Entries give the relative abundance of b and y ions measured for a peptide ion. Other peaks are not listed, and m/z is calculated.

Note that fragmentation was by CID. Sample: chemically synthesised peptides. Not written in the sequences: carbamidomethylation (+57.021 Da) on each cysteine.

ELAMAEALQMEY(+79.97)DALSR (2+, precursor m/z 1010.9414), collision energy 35
314.171 40 b3
375.235 80 y3
445.212 30 b4
446.272 60 y4
516.249 70 b5
561.299 130 y5
596.739 20 y9++
645.291 130 b6
653.281 40 y10++
688.799 40 y11++
716.328 210 b7
753.321 20 y12++
788.839 30 y13++
804.329 300 y6
829.412 370 b8
854.360 220 y14++
889.878 160 y15++
933.371 410 y7
946.420 200 y16++
957.471 380 b9
1064.412 999 y8
1088.511 160 b10
1192.470 80 y9
1217.554 110 b11
1305.554 500 y10
1376.592 380 y11
1460.584 110 b12
1505.634 180 y12
1575.611 90 b13
1576.671 180 y13
1646.648 50 b14
1707.712 20 y14
1759.732 180 b15
1778.749 80 y15
1846.764 40 b16

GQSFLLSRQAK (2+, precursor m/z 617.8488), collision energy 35
186.087 70 b2
218.150 60 y2
273.119 90 b3
346.208 50 y3
408.259 20 y7++
420.188 10 b4
445.248 20 b8++
481.793 160 y8++
502.310 210 y4
509.277 20 b9++
525.309 709 y9++
533.272 100 b5
544.796 80 b10++
589.342 999 y5
646.356 40 b6
702.426 819 y6
733.388 30 b7
815.510 500 y7
889.489 190 b8
962.578 210 y8
1017.548 190 b9
1049.610 280 y9
1088.585 430 b10

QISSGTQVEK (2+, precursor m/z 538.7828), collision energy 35
242.150 250 b2
276.155 250 y2
375.224 250 y3
418.211 916 y8++
473.235 166 b5
474.753 416 y9++
503.282 666 y4
604.330 250 y5
661.352 666 y6
748.384 500 y7
835.416 999 y8
930.453 333 b9
948.500 166 y9

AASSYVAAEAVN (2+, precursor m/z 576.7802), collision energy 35
232.129 80 y2
303.166 280 y3
317.146 20 b4
432.209 579 y4
480.209 140 b5
503.246 549 y5
650.314 470 b7
673.352 230 y7
721.352 679 b8
836.415 30 y8
850.394 769 b9
921.431 180 b10
923.447 30 y9
1020.500 999 b11

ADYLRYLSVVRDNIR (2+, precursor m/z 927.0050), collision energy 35
402.246 120 y3
517.273 60 y4
619.320 30 b5
726.386 100 b12++
783.407 10 b13++
833.973 999 y13++
839.949 300 b14++
891.487 10 y14++
895.467 50 b7
1081.568 20 b9
1180.636 20 b10
1234.690 30 y10
1336.737 50 b11
1451.764 120 b12
1678.891 20 b14

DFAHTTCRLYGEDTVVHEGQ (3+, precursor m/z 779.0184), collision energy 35
235.603 50 y4++
263.103 40 b2
333.140 40 y3
334.140 30 b3
385.196 20 y7++
442.709 10 y8++
470.199 310 y4
471.199 230 b4
495.217 120 b8++
535.741 10 y10++
551.759 180 b9++
569.268 150 y5
572.246 90 b5
617.273 30 y11++
633.290 290 b10++
661.801 490 b11++
668.336 549 y6
673.294 100 b6
726.322 160 b12++
751.865 150 y13++
769.384 140 y7
783.836 80 b13++
831.881 150 y14++
833.325 40 b7
834.360 220 b14++
882.404 390 y15++
883.894 310 b15++
884.411 470 y8
933.428 999 b16++
989.426 70 b8
1001.458 410 y17++
1013.453 40 y9
1036.976 170 y18++
1066.479 20 b18++
1070.475 160 y10
1094.990 190 b19++
1102.510 40 b9
1233.538 60 y11
1265.573 20 b10

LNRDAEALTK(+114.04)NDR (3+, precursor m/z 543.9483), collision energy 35
175.119 111 y1
228.134 10 b2
285.653 20 b5++
290.146 71 y2
323.667 101 y4++
350.175 40 b6++
374.191 646 y5++
384.235 50 b3
385.693 222 b7++
404.189 504 y3
430.733 303 y6++
442.235 172 b8++
466.251 262 y7++
492.759 192 b9++
499.262 151 b4
530.773 10 y8++
566.291 91 y9++
570.299 71 b5
613.828 222 b10++
623.805 10 y10++
646.327 615 y4
670.849 101 b11++
699.342 454 b6
701.855 61 y11++
728.363 293 b12++
747.374 999 y5
758.877 71 y12++
770.379 736 b7
860.458 141 y6
883.463 373 b8
931.496 40 y7
984.511 71 b9

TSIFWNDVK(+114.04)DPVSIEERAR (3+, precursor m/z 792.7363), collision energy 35
266.154 10 y4++
302.171 30 b3
387.217 10 y6++
402.257 10 y3
430.733 40 y7++
449.239 20 b4
528.793 370 y9++
531.300 10 y4
586.307 80 y10++
635.319 40 b5
660.342 10 y5
660.815 10 b10++
707.376 200 y11++
709.341 20 b11++
749.362 40 b6
756.910 220 y12++
758.875 50 b12++
773.426 60 y6
802.391 10 b13++
814.424 210 y13++
858.933 10 b14++
860.458 20 y7
864.389 20 b7
871.445 729 y14++
923.455 10 b15++
963.457 20 b8
964.485 999 y15++
987.976 10 b16++
1038.019 420 y16++
1056.580 90 y9
1094.561 80 y17++
1101.545 10 b18++
1138.077 10 y18++
1205.595 10 b9
1320.622 40 b10

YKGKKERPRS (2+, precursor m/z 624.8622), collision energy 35
292.166 60 b2
359.204 70 y3
367.713 40 b6++
450.772 40 y7++
477.282 50 b4
479.283 130 y8++
515.305 170 y4
543.331 50 y9++
572.341 999 b9++
605.377 40 b5
644.347 20 y5
734.420 100 b6
772.442 50 y6
890.521 90 b7
957.559 50 y8

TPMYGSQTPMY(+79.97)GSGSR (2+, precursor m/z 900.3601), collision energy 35
319.172 30 y3
330.148 30 b3
406.204 30 y4
463.226 110 y5
467.678 20 y8++
493.212 90 b4
518.202 40 y9++
550.233 30 b5
625.747 40 y11++
637.265 30 b6
654.258 30 y12++
706.256 70 y6
735.790 60 y13++
765.324 180 b7
801.310 200 y14++
837.296 70 y7
849.836 140 y15++
866.371 210 b8
934.349 999 y8
963.424 10 b9
1035.396 509 y9
1094.464 40 b10
1250.487 160 y11
1307.509 360 y12
1337.494 30 b11
1470.572 140 y13
1481.548 10 b13
1601.612 30 y14

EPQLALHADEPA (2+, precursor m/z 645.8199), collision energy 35
187.108 619 y2
227.103 95 b2
316.150 143 y3
430.735 238 b8++
431.177 619 y4
502.214 48 y5
532.772 143 y10++
539.282 95 b5
552.770 95 b10++
581.299 95 y11++
601.296 238 b11++
639.273 285 y6
752.357 428 y7
789.425 48 b7
823.394 333 y8
860.462 48 b8
936.479 95 y9
975.489 143 b9
1104.532 999 b10

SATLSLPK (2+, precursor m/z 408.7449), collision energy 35
159.076 263 b2
244.166 105 y2
260.124 105 b3
329.710 210 y6++
357.250 53 y3
444.282 210 y4
557.366 210 y5
658.413 999 y6

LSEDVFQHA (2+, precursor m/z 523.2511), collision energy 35
201.123 154 b2
227.114 108 y2
301.158 31 y5++
330.166 46 b3
355.172 108 y3
423.193 138 y7++
445.193 184 b4
466.709 61 y8++
478.727 999 b8++
502.241 922 y4
544.261 261 b5
601.309 138 y5
691.330 61 b6
716.336 230 y6
819.388 61 b7
845.379 446 y7
932.411 123 y8
956.447 31 b8